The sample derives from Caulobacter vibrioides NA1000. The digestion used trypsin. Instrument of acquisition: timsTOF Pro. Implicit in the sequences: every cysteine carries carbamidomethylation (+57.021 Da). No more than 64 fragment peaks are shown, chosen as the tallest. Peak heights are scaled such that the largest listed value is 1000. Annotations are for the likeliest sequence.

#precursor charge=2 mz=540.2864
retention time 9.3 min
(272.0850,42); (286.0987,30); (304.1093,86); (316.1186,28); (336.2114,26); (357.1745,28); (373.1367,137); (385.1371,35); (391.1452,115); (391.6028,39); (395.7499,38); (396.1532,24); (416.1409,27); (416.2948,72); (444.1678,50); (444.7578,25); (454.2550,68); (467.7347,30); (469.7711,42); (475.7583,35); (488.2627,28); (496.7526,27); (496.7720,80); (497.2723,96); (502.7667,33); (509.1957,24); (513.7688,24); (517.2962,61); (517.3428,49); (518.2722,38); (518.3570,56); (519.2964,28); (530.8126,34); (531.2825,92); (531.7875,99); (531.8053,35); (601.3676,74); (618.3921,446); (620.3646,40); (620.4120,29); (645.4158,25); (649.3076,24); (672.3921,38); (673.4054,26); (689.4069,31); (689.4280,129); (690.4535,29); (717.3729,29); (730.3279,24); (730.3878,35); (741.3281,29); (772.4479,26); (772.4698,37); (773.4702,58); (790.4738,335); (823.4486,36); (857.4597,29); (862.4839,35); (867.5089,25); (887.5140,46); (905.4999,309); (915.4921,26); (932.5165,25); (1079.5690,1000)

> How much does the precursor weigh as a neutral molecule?
Applying (m/z − 1.00728) × 2 yields 1078.558 Da.

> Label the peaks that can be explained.
416.2948 (y3 +LRK) | 517.3428 (y4 +T) | 618.3921 (y5 +T) | 689.4280 (y6 +A) | 790.4738 (y7 +T) | 905.4999 (y8 +D) | 496.7720 (y9 2+ +S) | 391.1452 (b4) | 601.3676 (y5-NH3) | 336.2114 (y6-H2O 2+) | 772.4698 (y7-H2O) | 488.2627 (y9-NH3 2+) | 272.0850 (b3-H2O) | 373.1367 (b4-H2O) | 444.1678 (b5-H2O) | 531.2825 (prec-H2O 2+) | 1079.5690 (prec) | 497.2723 (y9 2+ isotope) | 531.7875 (prec-H2O 2+ isotope)

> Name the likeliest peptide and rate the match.
SSDTATTLRK
Probability correct: 0.99